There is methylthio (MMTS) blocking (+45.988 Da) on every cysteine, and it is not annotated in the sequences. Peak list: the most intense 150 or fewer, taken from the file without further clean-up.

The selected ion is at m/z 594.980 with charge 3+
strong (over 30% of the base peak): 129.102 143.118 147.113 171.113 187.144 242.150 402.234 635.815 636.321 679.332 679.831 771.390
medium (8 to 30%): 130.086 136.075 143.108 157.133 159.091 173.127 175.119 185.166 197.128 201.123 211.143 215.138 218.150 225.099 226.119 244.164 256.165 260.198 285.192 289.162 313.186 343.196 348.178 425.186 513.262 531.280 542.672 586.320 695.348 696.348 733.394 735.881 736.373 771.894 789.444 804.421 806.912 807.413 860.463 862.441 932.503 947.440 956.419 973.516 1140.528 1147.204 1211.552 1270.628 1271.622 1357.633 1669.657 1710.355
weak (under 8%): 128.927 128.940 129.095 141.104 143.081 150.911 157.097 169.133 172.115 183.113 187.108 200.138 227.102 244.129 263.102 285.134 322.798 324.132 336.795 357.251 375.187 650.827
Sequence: GLAAISPEEIRDEPSAK [0.99]
PTMs: none; Cleavages seen: 9 of 16; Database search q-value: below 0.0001; Protein match: MICOS complex subunit MIC60 (LOC103516929, A0A3Q0J999); Organism: Diaphorina citri; Neutral mass: 1781.918 Da
Peaks accounted for: a2 143.118 | y12++ 679.332 | y11++ 635.815 | b2 171.113 | y12++ isotope 679.831 | b3 242.150 | y1-H2O 129.102 | y11++ isotope 636.321 | y4 402.234 | y1 147.113 | y14++ 771.390 | y15++ 806.912 | y13++ 735.881 | y11 1270.628 | b4 313.186 | y1-NH3 130.086 | y2-NH3 201.123 | y15++ isotope 807.413 | y14++ isotope 771.894 | y5 531.280 | y2 218.150 | y11 isotope 1271.622 | a4 285.192 | LAA internal 256.165 | y5-H2O 513.262 | AAIS internal 343.196 | y2-H2O 200.138 | PE internal 227.102 | AA internal 143.081 | b2 isotope 172.115

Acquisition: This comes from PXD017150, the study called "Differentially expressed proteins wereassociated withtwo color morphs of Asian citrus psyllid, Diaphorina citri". organism=Diaphorina citri. The proteins had been digested by trypsin. The data come from Q Exactive.